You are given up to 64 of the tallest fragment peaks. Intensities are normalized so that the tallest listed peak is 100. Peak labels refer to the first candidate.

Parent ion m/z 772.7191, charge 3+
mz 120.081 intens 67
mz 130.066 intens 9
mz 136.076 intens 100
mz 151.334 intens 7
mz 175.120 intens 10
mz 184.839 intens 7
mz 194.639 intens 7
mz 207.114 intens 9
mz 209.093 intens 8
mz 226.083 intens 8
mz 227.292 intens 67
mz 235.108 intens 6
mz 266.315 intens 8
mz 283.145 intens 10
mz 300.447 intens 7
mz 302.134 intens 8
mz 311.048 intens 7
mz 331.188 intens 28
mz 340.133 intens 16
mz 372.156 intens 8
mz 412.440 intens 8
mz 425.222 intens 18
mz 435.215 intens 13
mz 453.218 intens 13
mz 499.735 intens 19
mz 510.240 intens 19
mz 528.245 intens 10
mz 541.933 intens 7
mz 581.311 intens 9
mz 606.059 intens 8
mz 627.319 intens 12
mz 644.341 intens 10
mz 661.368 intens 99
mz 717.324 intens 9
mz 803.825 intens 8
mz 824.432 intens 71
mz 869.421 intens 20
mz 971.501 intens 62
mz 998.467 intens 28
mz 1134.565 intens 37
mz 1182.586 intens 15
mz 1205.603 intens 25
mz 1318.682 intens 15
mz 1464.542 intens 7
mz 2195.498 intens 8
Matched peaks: imm(Y) = 136.076, y5+ = 661.368, y6+ = 824.432, imm(F) = 120.081, y7+ = 971.501, y8+ = 1134.565, y5++ = 331.188, b9+ = 998.467, y9+ = 1205.603, b8+ = 869.421, b5-H2O+ = 510.240, b3-H2O+ = 340.133, y10+ = 1318.682, b11+ = 1182.586, b4-H2O+ = 453.218, b6+ = 627.319, b5+ = 528.245, y5-NH3+ = 644.341, y1+ = 175.120, AY-CO internal = 207.114, b2-H2O+ = 209.093, AY internal = 235.108
Interpretation: EPMIGVNQELAYFYPELFR
How sure: near certain, 99%
Mods: none
Molecular formula: C109H158N24O30S
Monoisotopic mass: 2315.1296 Da
Precursor mass error: +2.5 ppm
Matched intensity: 72%
Bond coverage: 10 of 18
Taxon: Bos taurus
Observed mass: 2315.135 Da
Order taken from the database: E1-G5, N7-Q8, P15-F18

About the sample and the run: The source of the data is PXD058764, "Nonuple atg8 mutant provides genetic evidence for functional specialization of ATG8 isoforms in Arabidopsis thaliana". The biological material was derived from Arabidopsis thaliana. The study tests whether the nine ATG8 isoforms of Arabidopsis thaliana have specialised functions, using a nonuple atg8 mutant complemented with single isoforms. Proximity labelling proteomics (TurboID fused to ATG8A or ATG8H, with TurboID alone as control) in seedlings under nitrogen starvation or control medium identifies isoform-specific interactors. Conditions of this sample: strain: Col-0; material: seedlings, 7-day-old; extract: streptavidin pull-down of biotinylated proteins, on-bead trypsin digest. The proteins underwent trypsin digestion. Fragmentation by HCD; spectra measured on Orbitrap Exploris 480.